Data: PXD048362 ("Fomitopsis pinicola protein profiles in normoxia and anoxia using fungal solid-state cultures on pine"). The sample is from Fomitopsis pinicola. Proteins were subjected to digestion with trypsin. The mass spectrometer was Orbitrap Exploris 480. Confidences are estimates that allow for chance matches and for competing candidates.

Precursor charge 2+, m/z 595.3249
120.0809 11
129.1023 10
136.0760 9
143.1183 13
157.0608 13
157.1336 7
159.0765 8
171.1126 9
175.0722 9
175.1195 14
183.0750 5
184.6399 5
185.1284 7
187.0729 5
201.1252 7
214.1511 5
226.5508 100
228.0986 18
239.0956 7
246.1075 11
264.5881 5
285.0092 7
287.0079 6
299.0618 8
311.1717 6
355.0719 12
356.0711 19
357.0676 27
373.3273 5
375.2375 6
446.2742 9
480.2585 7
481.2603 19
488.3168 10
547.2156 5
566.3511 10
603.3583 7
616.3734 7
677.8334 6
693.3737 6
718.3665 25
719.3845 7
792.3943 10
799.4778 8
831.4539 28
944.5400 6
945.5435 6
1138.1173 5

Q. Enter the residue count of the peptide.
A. It has 11 residues.

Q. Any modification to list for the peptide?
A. None.

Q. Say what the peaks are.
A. 157.0608 [b2-H2O] | 175.0722 [b2] | 175.1195 [y1] | 228.0986 [b3-H2O] | 246.1075 [b3] | 375.2375 [y3] | 488.3168 [y4] | 718.3665 [y6] | 831.4539 [y7] | 944.5400 [y8] | 945.5435 [y8 isotope]

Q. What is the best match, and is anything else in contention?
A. SSALLDDLVTR, 99%

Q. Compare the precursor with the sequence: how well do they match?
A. The computed m/z is 595.3248; the error is therefore +0.2 ppm.

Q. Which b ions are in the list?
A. b2 and b3.

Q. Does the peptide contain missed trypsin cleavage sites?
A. No missed sites.

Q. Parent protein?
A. t-SNARE coiled-coil homology domain-containing protein (FOMPIDRAFT_158828, S8EPS3, Fomitopsis schrenkii), residues 99 to 109.